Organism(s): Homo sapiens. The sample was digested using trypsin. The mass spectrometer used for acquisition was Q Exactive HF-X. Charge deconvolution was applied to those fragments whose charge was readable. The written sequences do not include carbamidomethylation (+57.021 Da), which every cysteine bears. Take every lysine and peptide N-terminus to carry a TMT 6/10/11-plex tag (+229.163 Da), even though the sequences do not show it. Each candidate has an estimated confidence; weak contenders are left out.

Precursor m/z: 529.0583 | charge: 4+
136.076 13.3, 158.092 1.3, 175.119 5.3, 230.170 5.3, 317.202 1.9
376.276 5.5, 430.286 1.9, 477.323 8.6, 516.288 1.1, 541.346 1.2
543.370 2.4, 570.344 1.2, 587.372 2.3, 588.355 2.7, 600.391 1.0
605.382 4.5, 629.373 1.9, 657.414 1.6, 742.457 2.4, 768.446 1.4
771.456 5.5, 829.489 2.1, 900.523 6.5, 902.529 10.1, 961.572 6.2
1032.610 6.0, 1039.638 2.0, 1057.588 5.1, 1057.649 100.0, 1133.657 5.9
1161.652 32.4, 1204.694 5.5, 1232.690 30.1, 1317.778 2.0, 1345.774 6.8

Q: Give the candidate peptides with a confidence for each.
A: SSKAEAEALYQTK 0.99

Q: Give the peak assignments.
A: y1 +K (376.276), y2 +T (477.323), y3 +Q (605.382), y4 +Y (768.446), b1 +S (317.202), b5 (961.572), b6 +A (1032.610), b7 +E (1161.652), b8 +A (1232.690), b9 +L (1345.774), y3-H2O (587.372), y3-NH3 (588.355), a7 (1133.657), a8 (1204.694), a9 (1317.778), Imm-Y (136.076), cleaved tag (230.170)

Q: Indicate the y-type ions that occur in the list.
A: y1, y2, y3 and y4.

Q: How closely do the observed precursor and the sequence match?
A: Theory gives m/z 529.0582; the error is then +0.3 ppm.